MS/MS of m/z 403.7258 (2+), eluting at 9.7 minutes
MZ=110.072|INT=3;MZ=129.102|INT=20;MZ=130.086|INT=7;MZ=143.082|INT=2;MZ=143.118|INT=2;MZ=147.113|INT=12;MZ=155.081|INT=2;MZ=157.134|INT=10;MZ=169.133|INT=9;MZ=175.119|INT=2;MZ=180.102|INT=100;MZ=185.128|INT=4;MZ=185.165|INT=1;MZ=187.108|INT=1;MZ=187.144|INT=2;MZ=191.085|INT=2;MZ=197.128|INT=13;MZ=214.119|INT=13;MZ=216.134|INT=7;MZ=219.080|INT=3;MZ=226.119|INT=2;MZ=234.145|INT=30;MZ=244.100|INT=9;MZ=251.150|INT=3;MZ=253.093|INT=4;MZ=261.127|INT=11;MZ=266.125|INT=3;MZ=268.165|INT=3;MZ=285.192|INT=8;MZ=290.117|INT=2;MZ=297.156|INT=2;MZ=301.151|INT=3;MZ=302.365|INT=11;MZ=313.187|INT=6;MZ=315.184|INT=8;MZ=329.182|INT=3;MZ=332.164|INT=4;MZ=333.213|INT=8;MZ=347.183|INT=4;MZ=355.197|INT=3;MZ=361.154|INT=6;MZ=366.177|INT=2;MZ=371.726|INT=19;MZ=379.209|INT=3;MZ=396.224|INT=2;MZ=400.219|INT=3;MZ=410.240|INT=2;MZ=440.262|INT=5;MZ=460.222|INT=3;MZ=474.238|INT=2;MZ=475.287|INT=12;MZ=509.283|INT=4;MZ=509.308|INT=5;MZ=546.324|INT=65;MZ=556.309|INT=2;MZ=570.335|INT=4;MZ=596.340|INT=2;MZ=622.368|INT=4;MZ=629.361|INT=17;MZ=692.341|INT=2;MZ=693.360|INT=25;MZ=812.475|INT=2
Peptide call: LM[+15.9949]AAAVSK (0.99)
Calculated mass: 805.4368 Da
Explained intensity: 57%
Bond coverage: 6 of 7
From protein: Small ribosomal subunit protein uS3 (rpsC, Q5ZYN7)
Residues: 46-53
Species: Legionella pneumophila
Fragment ions: y1-H2O at 129.102, y1-NH3 at 130.086, y1 at 147.113, b2-CH4SO at 197.128, AAA internal at 214.119, y2-H2O at 216.134, y2 at 234.145, b2 at 261.127, b3-CH4SO at 268.165, M[+15.9949]AA internal at 290.117, AAAV internal at 313.187, y7-CH4SO 2+ at 315.184, AAVS internal at 329.182, b3 at 332.164, y3 at 333.213, y7 2+ at 347.183, M[+15.9949]AAA internal at 361.154, parent-CH4SO 2+ at 371.726, b5-CH4SO at 410.240, b5 at 474.238, y5 at 475.287, b6-CH4SO at 509.308, y6 at 546.324, b7-CH4SO at 596.340, y7-CH4SO at 629.361, y7 at 693.360

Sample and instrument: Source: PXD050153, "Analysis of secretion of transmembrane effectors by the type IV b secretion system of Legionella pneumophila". The biological material was derived from Legionella pneumophila. Enzyme used for proteolysis: trypsin. Mass spectrometer: Q Exactive. Fragmentation method: HCD.